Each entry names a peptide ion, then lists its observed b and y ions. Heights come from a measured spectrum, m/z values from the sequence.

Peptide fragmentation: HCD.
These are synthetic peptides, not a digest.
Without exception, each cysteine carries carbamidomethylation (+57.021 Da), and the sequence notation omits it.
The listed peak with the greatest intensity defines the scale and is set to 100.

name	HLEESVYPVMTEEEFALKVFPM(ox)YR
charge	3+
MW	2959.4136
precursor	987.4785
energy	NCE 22
    251.150 / 88 "b2"
    380.193 / 14 "b3"
    509.235 / 25 "b4"
    582.270 / 19 "y4"
    596.267 / 10 "b5"
    695.336 / 31 "b6"
    729.339 / 35 "y5"
    828.407 / 23 "y6"
    837.913 / 13 "y13++"
    858.399 / 30 "b7"
    956.502 / 31 "y7"
    1052.018 / 60 "y17++"
    1116.548 / 19 "b19++"
    1133.550 / 43 "y18++"
    1226.600 / 20 "y20++"
    1291.121 / 28 "y21++"
    1355.643 / 100 "y22++"

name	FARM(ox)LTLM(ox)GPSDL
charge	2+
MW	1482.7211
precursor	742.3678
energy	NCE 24
    132.102 / 2 "y1"
    219.113 / 3 "b2"
    247.129 / 6 "y2"
    334.161 / 2 "y3"
    375.214 / 9 "b3"
    425.236 / 1 "b7++"
    431.214 / 46 "y4"
    488.235 / 100 "y5"
    498.754 / 7 "b8++"
    522.249 / 5 "b4"
    527.265 / 12 "b9++"
    575.791 / 8 "b10++"
    619.307 / 17 "b11++"
    633.315 / 3 "y11++"
    635.271 / 30 "y6"
    635.333 / 18 "b5"
    668.834 / 1 "y12++"
    676.820 / 83 "b12++"
    736.381 / 37 "b6"
    748.355 / 20 "y7"
    849.465 / 60 "b7"
    962.486 / 2 "y9"
    996.501 / 97 "b8"
    1053.522 / 36 "b9"
    1109.522 / 2 "y10"
    1237.607 / 3 "b11"
    1265.623 / 2 "y11"
    1336.660 / 1 "y12"
    1352.634 / 4 "b12"

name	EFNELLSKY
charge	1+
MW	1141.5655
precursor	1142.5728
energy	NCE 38
    182.081 / 2 "y1"
    277.118 / 43 "b2"
    310.176 / 29 "y2"
    391.161 / 100 "b3"
    397.208 / 17 "y3"
    510.292 / 7 "y4"
    520.204 / 67 "b4"
    623.376 / 3 "y5"
    633.288 / 9 "b5"
    746.372 / 1 "b6"

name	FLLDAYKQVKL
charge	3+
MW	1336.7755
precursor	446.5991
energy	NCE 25
    132.102 / 26 "y1"
    260.197 / 7 "y2"
    261.160 / 19 "b2"
    425.263 / 14 "y7++"
    482.777 / 23 "y8++"
    539.319 / 100 "y9++"
    595.861 / 33 "y10++"
    603.848 / 8 "b10++"
    615.419 / 9 "y5"
    849.519 / 8 "y7"
    964.546 / 8 "y8"

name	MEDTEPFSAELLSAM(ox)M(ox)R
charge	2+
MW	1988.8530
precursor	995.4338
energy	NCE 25
    175.119 / 2 "y1"
    261.090 / 8 "b2"
    322.154 / 3 "y2"
    376.117 / 12 "b3"
    469.190 / 7 "y3"
    477.165 / 14 "b4"
    540.227 / 10 "y4"
    606.208 / 32 "b5"
    627.259 / 38 "y5"
    692.834 / 38 "y12++"
    703.260 / 2 "b6"
    740.343 / 19 "y6"
    757.355 / 4 "y13++"
    807.879 / 1 "y14++"
    850.329 / 6 "b7"
    853.427 / 14 "y7"
    865.392 / 1 "y15++"
    937.361 / 4 "b8"
    982.470 / 17 "y8"
    1008.398 / 4 "b9"
    1053.507 / 16 "y9"
    1137.440 / 5 "b10"
    1140.539 / 18 "y10"
    1250.525 / 5 "b11"
    1287.607 / 5 "y11"
    1363.609 / 7 "b12"
    1384.660 / 100 "y12"
    1450.641 / 2 "b13"
    1513.703 / 6 "y13"
    1614.750 / 1 "y14"
    1668.713 / 1 "b15"
    1729.777 / 2 "y15"

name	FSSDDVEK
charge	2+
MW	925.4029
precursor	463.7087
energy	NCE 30
    147.113 / 9 "y1"
    235.108 / 20 "b2"
    276.155 / 21 "y2"
    303.142 / 1 "y5++"
    375.224 / 11 "y3"
    390.175 / 1 "y7++"
    490.251 / 12 "y4"
    552.194 / 1 "b5"
    605.278 / 10 "y5"
    692.310 / 81 "y6"
    779.342 / 100 "y7"

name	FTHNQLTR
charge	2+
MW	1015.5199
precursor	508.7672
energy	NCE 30
    175.119 / 5 "y1"
    249.123 / 5 "b2"
    276.167 / 4 "y2"
    384.709 / 100 "y6++"
    386.182 / 7 "b3"
    389.251 / 4 "y3"
    435.233 / 31 "y7++"
    517.309 / 9 "y4"
    628.284 / 1 "b5"
    631.352 / 42 "y5"
    741.368 / 2 "b6"
    768.411 / 26 "y6"
    842.416 / 1 "b7"
    869.459 / 3 "y7"

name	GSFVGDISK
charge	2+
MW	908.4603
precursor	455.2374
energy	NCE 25
    145.061 / 10 "b2"
    147.113 / 3 "y1"
    234.145 / 8 "y2"
    292.129 / 16 "b3"
    309.676 / 1 "y6++"
    347.229 / 7 "y3"
    383.211 / 24 "y7++"
    391.198 / 5 "b4"
    426.727 / 1 "y8++"
    448.219 / 1 "b5"
    462.256 / 3 "y4"
    519.277 / 100 "y5"
    563.246 / 1 "b6"
    618.346 / 61 "y6"
    676.330 / 1 "b7"
    765.414 / 25 "y7"

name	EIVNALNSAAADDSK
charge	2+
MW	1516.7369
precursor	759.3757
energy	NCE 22
    147.113 / 2 "y1"
    234.145 / 10 "y2"
    243.134 / 47 "b2"
    342.202 / 22 "b3"
    349.172 / 11 "y3"
    456.245 / 10 "b4"
    464.199 / 22 "y4"
    496.238 / 1 "y10++"
    527.282 / 41 "b5"
    531.757 / 1 "y11++"
    535.236 / 26 "y5"
    588.778 / 13 "y12++"
    606.273 / 31 "y6"
    638.312 / 56 "y13++"
    640.366 / 18 "b6"
    677.310 / 23 "y7"
    694.854 / 3 "y14++"
    754.409 / 7 "b7"
    764.342 / 43 "y8"
    841.441 / 6 "b8"
    878.385 / 100 "y9"
    912.479 / 5 "b9"
    983.516 / 6 "b10"
    991.469 / 87 "y10"
    1054.553 / 5 "b11"
    1062.506 / 41 "y11"
    1169.580 / 2 "b12"
    1176.549 / 76 "y12"
    1275.618 / 32 "y13"
    1284.607 / 3 "b13"
    1371.639 / 1 "b14"

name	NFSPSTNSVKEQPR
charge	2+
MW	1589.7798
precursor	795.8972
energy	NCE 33
    175.119 / 3 "y1"
    262.119 / 59 "b2"
    272.172 / 14 "y2"
    349.151 / 22 "b3"
    400.230 / 13 "y3"
    479.259 / 4 "y8++"
    529.273 / 15 "y4"
    529.783 / 9 "y9++"
    573.299 / 8 "y10++"
    621.826 / 100 "y11++"
    657.368 / 22 "y5"
    665.341 / 66 "y12++"
    738.876 / 8 "y13++"
    748.326 / 1 "b7"
    756.436 / 10 "y6"
    843.468 / 17 "y7"
    957.511 / 17 "y8"
    1058.559 / 12 "y9"
    1145.591 / 15 "y10"
    1191.564 / 1 "b11"
    1242.644 / 90 "y11"
    1319.623 / 1 "b12"
    1329.676 / 23 "y12"

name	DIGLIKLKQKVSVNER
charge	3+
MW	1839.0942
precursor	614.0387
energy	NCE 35
    175.119 / 100 "y1"
    229.118 / 20 "b2"
    286.140 / 33 "b3"
    399.224 / 11 "b4"
    416.238 / 3 "y7++"
    418.204 / 5 "y3"
    517.273 / 7 "y4"
    544.315 / 8 "y9++"
    600.857 / 10 "y10++"
    604.305 / 47 "y5"
    664.904 / 24 "y11++"
    703.373 / 34 "y6"
    721.446 / 20 "y12++"
    753.487 / 2 "b7"
    777.988 / 4 "y13++"
    806.499 / 42 "y14++"
    831.468 / 19 "y7"
    959.527 / 20 "y8"
    1087.622 / 13 "y9"
    1200.706 / 7 "y10"

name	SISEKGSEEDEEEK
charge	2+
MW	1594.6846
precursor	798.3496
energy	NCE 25
    147.113 / 10 "y1"
    201.123 / 12 "b2"
    276.155 / 20 "y2"
    288.155 / 6 "b3"
    345.177 / 8 "b7++"
    405.198 / 7 "y3"
    417.198 / 10 "b4"
    534.241 / 22 "y4"
    545.293 / 11 "b5"
    590.254 / 16 "y10++"
    602.314 / 7 "b6"
    649.268 / 8 "y5"
    654.776 / 11 "y11++"
    660.776 / 2 "b12++"
    689.346 / 2 "b7"
    698.292 / 100 "y12++"
    725.297 / 2 "b13++"
    754.834 / 4 "y13++"
    778.310 / 9 "y6"
    818.389 / 8 "b8"
    907.353 / 6 "y7"
    947.432 / 8 "b9"
    994.385 / 9 "y8"
    1051.406 / 72 "y9"
    1062.459 / 22 "b10"
    1179.501 / 16 "y10"
    1191.501 / 7 "b11"
    1308.544 / 3 "y11"
    1320.544 / 16 "b12"
    1395.576 / 11 "y12"
    1449.586 / 9 "b13"